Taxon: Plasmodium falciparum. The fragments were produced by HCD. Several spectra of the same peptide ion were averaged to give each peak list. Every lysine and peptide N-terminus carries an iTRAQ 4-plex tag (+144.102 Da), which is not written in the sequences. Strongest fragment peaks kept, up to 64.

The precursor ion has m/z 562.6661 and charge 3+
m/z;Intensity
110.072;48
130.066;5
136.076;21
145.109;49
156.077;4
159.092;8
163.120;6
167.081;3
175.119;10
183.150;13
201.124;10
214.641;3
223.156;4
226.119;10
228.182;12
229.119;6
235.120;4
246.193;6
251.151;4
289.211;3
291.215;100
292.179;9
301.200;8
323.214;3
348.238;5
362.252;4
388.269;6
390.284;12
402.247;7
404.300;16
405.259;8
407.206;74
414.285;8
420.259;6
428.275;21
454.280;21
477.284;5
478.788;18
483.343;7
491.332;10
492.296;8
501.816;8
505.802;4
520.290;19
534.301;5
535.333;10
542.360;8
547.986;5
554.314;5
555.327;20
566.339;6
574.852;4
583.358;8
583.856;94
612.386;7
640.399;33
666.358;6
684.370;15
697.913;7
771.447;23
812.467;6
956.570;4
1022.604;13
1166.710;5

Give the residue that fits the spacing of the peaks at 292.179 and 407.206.
The match is aspartate (D): gap 115.027, residue mass 115.027.

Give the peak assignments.
* 291.22 = y1 +K
* 454.28 = y2 +Y
* 555.33 = y3 +T
* 684.37 = y4 +E
* 956.57 = y5 +K
* 478.79 = y5++
* 535.33 = y6++ +L
* 1166.71 = y7 +P
* 583.86 = y7++
* 640.40 = y8++ +I
* 697.91 = y9++ +D
* 292.18 = b1 +F
* 407.21 = b2 +D
* 520.29 = b3 +I
* 501.82 = b6++ +PLK
* 566.34 = b7++ +E
* 666.36 = y4-H2O
* 574.85 = y7-H2O++
* 492.30 = a3
* 201.12 = internal DI-CO
* 229.12 = internal DI
* 402.25 = internal KE
* 483.34 = internal PLK
* 612.39 = internal PLKE
* 136.08 = imm. Y
* 145.11 = tag ion

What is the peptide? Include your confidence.
1. FDIPLKETYK - 99%